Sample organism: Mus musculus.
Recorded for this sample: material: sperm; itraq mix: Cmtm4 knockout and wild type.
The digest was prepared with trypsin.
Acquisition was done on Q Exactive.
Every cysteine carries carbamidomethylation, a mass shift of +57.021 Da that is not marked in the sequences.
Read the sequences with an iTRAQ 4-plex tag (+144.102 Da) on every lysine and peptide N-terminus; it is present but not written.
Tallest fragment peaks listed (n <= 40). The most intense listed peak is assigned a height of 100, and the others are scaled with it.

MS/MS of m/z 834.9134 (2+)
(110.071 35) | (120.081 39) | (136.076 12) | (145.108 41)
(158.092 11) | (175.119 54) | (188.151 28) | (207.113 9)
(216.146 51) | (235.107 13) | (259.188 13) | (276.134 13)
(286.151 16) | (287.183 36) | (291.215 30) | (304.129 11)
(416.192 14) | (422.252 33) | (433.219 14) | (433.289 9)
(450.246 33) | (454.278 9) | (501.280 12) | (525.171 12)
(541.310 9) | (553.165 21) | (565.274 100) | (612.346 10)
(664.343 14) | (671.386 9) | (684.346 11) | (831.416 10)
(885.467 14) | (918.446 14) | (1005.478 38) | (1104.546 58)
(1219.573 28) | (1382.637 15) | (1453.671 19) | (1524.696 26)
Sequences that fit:
1. AAYDVSSFSFFQR, probability 0.99
Mods: only the fixed ones; Elemental formula: C75[13C]3H109N18[15N]O22; Theoretical neutral mass: 1667.8066 Da; Precursor error: +3.4 ppm; Intensity explained: 77%; Protein: Synaptobrevin homolog YKT6 (Ykt6, Q9CQW1); Protein positions: 21-33; Order not fixed by the main ion series: S9-F10, F11-Q12
What each peak is:
imm(F)	120.08
imm(Y)	136.08
intact tag	145.11
y1-NH3+	158.09
y1+	175.12
a1+	188.15
int AY-CO	207.11
b1+	216.15
int AY	235.11
a2+	259.19
int FQ	276.13
y2-NH3+	286.15
b2+	287.18
a3+	422.25
y3-NH3+	433.22
b3+	450.25
b4+	565.27
b5+	664.34
y5+	684.35
y6+	831.42
y7+	918.45
y8+	1005.48
y9+	1104.55
b10+	1219.57
y11+	1382.64
y12+	1453.67